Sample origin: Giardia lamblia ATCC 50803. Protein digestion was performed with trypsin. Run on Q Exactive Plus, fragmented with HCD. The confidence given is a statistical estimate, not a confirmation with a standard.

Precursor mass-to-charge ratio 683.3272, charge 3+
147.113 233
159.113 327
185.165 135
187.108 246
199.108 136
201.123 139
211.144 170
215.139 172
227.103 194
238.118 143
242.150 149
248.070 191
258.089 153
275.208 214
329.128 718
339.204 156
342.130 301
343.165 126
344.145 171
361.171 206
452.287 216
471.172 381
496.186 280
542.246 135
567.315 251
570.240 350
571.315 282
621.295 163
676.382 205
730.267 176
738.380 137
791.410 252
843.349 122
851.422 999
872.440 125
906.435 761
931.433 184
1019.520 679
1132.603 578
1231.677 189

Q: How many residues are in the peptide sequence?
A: Its length is 17 residues.

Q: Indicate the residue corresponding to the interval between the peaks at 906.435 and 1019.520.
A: The residue matching the gap of 113.085 is leucine or isoleucine (L/I), residue mass 113.084.

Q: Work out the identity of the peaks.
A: [(147.113, "y1"), (275.208, "y2"), (676.382, "y5"), (791.410, "y6"), (906.435, "y7"), (1019.520, "y8"), (1132.603, "y9"), (1231.677, "y10"), (738.380, "y12^2"), (851.422, "y14^2"), (931.433, "y15^2"), (621.295, "y15^3"), (187.108, "b2"), (329.128, "b3-H2O"), (159.113, "a2"), (199.108, "internal PE-CO"), (227.103, "internal PE"), (248.070, "internal SC(cam)"), (258.089, "internal C(cam)P"), (342.130, "internal PED"), (344.145, "internal DEV"), (471.172, "internal PEDE"), (570.240, "internal PEDEV")]

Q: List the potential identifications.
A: VSC(cam)PEDEVLIDDQC(cam)IKK
Probability correct: 99%
Runners-up: none